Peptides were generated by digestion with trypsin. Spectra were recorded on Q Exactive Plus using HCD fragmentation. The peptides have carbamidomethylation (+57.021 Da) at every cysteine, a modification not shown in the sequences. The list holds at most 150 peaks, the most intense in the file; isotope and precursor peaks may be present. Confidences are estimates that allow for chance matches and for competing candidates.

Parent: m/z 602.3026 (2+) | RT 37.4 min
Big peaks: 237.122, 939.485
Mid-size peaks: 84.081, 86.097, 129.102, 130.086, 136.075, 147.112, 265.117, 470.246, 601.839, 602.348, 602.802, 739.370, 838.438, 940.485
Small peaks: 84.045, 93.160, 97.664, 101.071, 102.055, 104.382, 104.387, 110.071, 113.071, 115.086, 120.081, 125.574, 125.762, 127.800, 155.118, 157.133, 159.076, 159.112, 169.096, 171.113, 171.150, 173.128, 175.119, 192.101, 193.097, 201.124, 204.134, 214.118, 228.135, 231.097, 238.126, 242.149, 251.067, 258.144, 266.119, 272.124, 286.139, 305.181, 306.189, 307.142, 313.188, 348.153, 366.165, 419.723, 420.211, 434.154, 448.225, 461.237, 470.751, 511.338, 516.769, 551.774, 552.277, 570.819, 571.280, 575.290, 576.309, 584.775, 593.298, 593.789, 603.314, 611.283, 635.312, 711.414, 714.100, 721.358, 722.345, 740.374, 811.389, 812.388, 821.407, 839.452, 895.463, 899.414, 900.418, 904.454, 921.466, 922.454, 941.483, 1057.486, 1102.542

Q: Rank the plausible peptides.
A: TYTVYRDGTK
How sure: near certain, 99%

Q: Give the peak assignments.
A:
mz,ion
84.08,K-NH3 immonium
129.10,y1-H2O
130.09,y1-NH3
136.08,Y immonium
147.11,y1
159.08,int. GT
173.13,int. TV-CO
201.12,int. TV
237.12,a2
238.13,a2 13C
265.12,b2
266.12,b2 13C
305.18,y3
348.15,b3-H2O
366.17,b3
419.72,y7^2
420.21,y4
461.24,y8-H2O^2
470.25,y8^2
470.75,y8^2 13C
551.77,y9^2
552.28,y9^2 13C
576.31,y5
593.30,parent-H2O^2
593.79,parent-NH3^2
721.36,y6-H2O
722.35,y6-NH3
739.37,y6
740.37,y6 13C
821.41,y7-NH3
838.44,y7
899.41,b7
900.42,b7 13C
922.45,y8-NH3
939.49,y8
940.49,y8 13C
941.48,y8 13C2
1057.49,b9
1102.54,y9

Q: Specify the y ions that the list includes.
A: y1, y3, y4, y5, y6, y7, y8 and y9.

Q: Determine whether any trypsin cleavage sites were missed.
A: 1: after R6.